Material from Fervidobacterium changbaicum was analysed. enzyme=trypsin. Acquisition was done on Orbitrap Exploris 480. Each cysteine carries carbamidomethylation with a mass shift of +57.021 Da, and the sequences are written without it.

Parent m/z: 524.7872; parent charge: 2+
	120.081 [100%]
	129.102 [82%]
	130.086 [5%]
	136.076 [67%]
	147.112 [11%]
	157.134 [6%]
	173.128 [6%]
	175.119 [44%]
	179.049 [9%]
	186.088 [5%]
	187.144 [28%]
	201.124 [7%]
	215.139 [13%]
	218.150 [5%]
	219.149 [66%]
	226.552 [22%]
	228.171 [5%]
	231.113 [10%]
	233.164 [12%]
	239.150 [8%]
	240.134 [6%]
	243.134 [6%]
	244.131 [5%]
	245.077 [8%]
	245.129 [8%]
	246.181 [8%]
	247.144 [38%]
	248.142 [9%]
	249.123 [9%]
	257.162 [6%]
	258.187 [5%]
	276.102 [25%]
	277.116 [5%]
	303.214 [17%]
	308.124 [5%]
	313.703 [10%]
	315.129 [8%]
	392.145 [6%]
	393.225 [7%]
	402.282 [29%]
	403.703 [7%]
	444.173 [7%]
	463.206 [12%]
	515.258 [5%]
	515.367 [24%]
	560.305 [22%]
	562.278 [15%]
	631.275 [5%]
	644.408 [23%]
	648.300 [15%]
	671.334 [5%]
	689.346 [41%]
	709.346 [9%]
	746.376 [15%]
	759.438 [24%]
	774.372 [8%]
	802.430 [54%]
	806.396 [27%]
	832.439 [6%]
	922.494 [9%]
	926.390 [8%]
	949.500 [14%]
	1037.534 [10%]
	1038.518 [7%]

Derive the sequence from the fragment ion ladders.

Precursor: m/z 524.7872; charge: 2+; neutral mass: 1047.560 Da.

Reading from the C-terminal end, the y series starts at water plus a proton (19.018):
y1 147.112: +128.094 = K
y2 246.181: +99.069 = V
y(n) 560.305: +314.124 = possibly Q + W
y(n) 689.346: +129.041 = E
y(n) 802.430: +113.084 = L/I
y(n) 949.500: +147.070 = F
Delta mass, final y ion to intact peptide (MH+): 99.07 = V

Combined: VFLE[gap 314.124]VK. These steps give only the mass of each gap. Read L as L or I.

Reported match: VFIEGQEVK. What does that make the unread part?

314.124: GQE, 314.123 by calculation
Calculated mass 1047.560 Da; observed 1047.560 Da.

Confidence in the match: firm, 99%
Peak labels:
120.081  immonium F
129.102  y1-H2O
130.086  y1-NH3
147.112  y1
219.149  a2
228.171  y2-H2O
246.181  y2
247.144  b2
315.129  internal EGQ
444.173  internal EGQE
560.305  y5
671.334  y6-H2O
689.346  y6
802.430  y7
949.500  y8
Probably mixed in: KQFEDYDELVKR, 3+, precursor 523.94. Ions: y1 175.119, b2 257.162, y2 303.214, y3 402.282, y4 515.367, y5 644.408, b5 648.300, y6 759.438, y7 922.494, b7 926.390